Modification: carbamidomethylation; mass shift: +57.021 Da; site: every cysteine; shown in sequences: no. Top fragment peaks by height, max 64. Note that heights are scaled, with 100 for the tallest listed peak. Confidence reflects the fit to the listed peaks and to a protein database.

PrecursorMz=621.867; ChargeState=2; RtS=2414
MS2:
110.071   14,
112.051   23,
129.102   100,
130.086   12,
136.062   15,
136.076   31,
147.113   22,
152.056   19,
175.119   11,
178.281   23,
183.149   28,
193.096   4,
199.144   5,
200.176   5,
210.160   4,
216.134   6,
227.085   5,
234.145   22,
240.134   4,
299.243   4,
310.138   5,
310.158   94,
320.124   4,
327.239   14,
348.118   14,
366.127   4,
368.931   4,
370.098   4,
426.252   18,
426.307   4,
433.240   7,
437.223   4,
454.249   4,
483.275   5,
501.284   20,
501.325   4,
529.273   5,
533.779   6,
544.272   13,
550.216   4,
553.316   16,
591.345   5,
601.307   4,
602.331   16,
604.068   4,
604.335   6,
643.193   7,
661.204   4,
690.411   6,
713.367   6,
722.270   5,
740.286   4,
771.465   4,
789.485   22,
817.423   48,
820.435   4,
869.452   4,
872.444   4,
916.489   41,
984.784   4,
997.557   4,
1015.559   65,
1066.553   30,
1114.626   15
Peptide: KVVVSQTK(bio)K
Estimated confidence: 90%
Competing matches: none
PTMs: biotinylation on K8
Formula: C55H99N15O15S
Theoretical neutral mass: 1241.7166 Da
Explained intensity: 42%
Organism: Mus musculus
Order not fixed by the main ion series: S5-Q6
Assignments: 147.113: y1, 501.284: y2, 602.331: y3, 817.423: y5, 916.489: y6, 1015.559: y7, 1114.626: y8, 327.239: b3, 426.307: b4, 129.102: y1-H2O, 130.086: y1-NH3, 483.275: y2-H2O, 713.367: y4-NH3, 997.557: y7-H2O, 210.160: b2-H2O, 200.176: a2, 299.243: a3

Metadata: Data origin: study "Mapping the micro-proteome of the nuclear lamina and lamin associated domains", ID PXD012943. The analysed material came from Mus musculus. Proteolysis was carried out with trypsin. Instrument: LTQ Orbitrap, HCD.